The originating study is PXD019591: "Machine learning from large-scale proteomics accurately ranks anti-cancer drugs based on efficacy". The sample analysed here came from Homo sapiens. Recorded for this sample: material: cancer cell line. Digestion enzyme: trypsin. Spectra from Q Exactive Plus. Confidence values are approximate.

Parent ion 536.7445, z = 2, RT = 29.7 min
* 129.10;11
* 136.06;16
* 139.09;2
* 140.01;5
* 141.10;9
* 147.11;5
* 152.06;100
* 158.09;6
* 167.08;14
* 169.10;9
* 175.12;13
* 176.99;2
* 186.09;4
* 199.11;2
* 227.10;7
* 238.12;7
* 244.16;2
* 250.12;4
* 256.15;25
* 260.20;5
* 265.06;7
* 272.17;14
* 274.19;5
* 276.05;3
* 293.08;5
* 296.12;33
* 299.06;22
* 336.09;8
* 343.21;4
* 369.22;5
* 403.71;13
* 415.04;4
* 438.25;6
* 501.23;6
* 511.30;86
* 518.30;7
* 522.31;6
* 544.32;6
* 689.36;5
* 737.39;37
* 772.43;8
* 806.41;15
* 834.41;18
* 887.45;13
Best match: APS[+79.9663]PEPAAPR
P(correct): 0.99
Mods: phosphorylation on S3; Molecular formula: C43H70N13O17P; Calculated mass: 1071.4750 Da; Protein: B-cell lymphoma 3 protein (BCL3, P20749); Residues: 39-48; Precursor neutral mass: 1071.474 Da; Stretches of unproven order: P4-E5, P6-A7
Peak identities:
* 129.10;11 n/a
* 136.06;16 n/a
* 139.09;2 n/a
* 140.01;5 n/a
* 141.10;9 a2
* 147.11;5 n/a
* 152.06;100 n/a
* 158.09;6 y1-NH3
* 167.08;14 n/a
* 169.10;9 b2
* 175.12;13 y1
* 176.99;2 n/a
* 186.09;4 n/a
* 199.11;2 int PE-CO
* 227.10;7 int PE
* 238.12;7 b3-H3PO4
* 244.16;2 n/a
* 250.12;4 n/a
* 256.15;25 y5²⁺
* 260.20;5 n/a
* 265.06;7 int PS[+79.9663]
* 272.17;14 y2
* 274.19;5 n/a
* 276.05;3 n/a
* 293.08;5 n/a
* 296.12;33 n/a
* 299.06;22 n/a
* 336.09;8 b3
* 343.21;4 y3
* 369.22;5 n/a
* 403.71;13 y8-H3PO4²⁺
* 415.04;4 n/a
* 438.25;6 n/a
* 501.23;6 y9²⁺
* 511.30;86 y5
* 518.30;7 n/a
* 522.31;6 n/a
* 544.32;6 n/a
* 689.36;5 n/a
* 737.39;37 y7
* 772.43;8 n/a
* 806.41;15 y8-H3PO4
* 834.41;18 n/a
* 887.45;13 n/a